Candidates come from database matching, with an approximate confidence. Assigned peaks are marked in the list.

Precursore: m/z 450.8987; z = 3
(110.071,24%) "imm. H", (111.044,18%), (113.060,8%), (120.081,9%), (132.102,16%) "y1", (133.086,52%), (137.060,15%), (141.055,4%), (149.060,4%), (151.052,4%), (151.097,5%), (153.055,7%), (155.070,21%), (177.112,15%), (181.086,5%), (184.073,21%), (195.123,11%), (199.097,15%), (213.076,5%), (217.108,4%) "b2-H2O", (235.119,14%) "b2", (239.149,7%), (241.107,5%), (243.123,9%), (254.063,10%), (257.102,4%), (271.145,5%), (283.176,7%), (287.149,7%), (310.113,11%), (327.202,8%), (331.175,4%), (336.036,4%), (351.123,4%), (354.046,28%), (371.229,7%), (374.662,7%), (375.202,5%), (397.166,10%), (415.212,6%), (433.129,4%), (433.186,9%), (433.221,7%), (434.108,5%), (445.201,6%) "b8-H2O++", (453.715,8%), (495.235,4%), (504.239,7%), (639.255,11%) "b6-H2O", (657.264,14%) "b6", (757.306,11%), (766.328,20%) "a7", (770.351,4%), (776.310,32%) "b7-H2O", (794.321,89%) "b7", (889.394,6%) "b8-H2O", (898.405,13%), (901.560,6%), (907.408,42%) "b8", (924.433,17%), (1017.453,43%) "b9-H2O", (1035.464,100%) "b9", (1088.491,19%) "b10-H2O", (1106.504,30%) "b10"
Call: HPDYGSHIQALL, 99%
Mods: none | Calculated monoisotopic mass: 1349.6728 Da | Cleavages seen: 7 of 11 | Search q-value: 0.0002 | Protein match: Catalase (CAT, P04040) | Precursor neutral mass: 1349.674 Da | Residues the ladder does not order: H1-P2, D3-S6

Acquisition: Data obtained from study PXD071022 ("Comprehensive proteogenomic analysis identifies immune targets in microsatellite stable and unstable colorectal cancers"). The sample originates from Homo sapiens. Sample conditions: material: primary tumor tissue (rectum); clinical group: rectum adenocarcinoma; extract: HLA class I peptides (W6/32 immunoprecipitation). The peptides were measured without protease digestion. Instrument | Orbitrap Ascend.